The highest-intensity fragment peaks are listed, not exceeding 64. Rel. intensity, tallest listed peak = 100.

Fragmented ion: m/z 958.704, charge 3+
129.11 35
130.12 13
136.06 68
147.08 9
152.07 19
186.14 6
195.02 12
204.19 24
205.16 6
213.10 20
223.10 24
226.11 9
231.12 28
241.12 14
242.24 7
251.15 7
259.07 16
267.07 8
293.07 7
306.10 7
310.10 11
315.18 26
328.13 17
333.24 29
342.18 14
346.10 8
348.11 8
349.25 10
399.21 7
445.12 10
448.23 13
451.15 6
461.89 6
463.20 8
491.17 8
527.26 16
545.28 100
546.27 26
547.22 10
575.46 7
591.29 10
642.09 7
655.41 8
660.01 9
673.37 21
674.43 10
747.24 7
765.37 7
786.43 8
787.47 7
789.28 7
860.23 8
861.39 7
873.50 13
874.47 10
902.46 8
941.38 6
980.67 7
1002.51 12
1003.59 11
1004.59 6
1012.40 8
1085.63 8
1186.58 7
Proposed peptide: EESYES[+79.9663]S[+79.9663]GEHESLTM[+15.9949]ESLKPDEGK - 25% or EESYESSGEHES[+79.9663]LT[+79.9663]M[+15.9949]ESLKPDEGK - 20% or EES[+79.9663]YESSGEHES[+79.9663]LTM[+15.9949]ESLKPDEGK - 5% or EESYES[+79.9663]SGEHES[+79.9663]LTM[+15.9949]ESLKPDEGK - 5% or another sequence or form - 45%
Explained peaks for the first candidate:
545.28 y5
136.06 immonium Y
129.11 y1-H2O
333.24 y3
231.12 a2
315.18 y3-H2O
546.27 y5+i
204.19 y2
673.37 y6
328.13 b3-H2O
259.07 b2
527.26 y5-H2O or y14^3
241.12 b2-H2O
448.23 y4
873.50 y8
1002.51 y9
674.43 y6+i
147.08 y1
491.17 b4-H2O
346.10 b3
655.41 y6-H2O
786.43 y7
575.46 y10^2
747.24 b12-H2O^2
186.14 y2-H2O

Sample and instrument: The sample was obtained from Mus musculus. Mass spectrometer: Orbitrap Fusion Lumos. Expect fragment mass errors of up to 0.5 m/z.